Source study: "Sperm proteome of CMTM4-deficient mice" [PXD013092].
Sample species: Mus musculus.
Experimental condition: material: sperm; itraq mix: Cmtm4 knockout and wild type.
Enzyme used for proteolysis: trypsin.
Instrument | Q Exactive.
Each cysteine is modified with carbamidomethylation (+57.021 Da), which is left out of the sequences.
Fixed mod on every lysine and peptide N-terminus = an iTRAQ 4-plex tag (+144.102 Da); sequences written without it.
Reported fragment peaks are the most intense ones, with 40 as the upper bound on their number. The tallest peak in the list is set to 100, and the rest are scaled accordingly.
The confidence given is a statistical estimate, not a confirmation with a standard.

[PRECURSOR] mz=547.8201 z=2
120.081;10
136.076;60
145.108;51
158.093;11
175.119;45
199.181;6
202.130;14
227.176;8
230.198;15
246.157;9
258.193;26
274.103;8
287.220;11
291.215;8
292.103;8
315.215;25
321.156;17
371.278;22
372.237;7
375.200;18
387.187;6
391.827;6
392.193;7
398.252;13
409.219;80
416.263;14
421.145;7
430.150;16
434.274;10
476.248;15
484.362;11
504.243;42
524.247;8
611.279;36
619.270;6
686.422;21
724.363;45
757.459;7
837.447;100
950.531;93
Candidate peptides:
1. ILISDAYR, probability 99%
Chemical formula: C47[13C]3H83N12[15N]O14
Intensity explained: 64%
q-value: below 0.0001
From protein: Mitochondrial inner membrane m-AAA protease component AFG3L2 (Afg3l2, Q8JZQ2)
Measured neutral mass: 1093.626 Da
Fragment matches:
837.45,y7
409.22,y3
136.08,Y immonium
145.11,cleaved tag
724.36,y6
175.12,y1
611.28,y5
258.19,b1
371.28,b2
686.42,b5
321.16,y2-NH3
230.20,a1
484.36,b3
158.09,y1-NH3
274.10,int(SDA)
524.25,y4
227.18,int(LI)
757.46,b6
392.19,y3-NH3
387.19,int(ISDA)
199.18,int(LI-CO)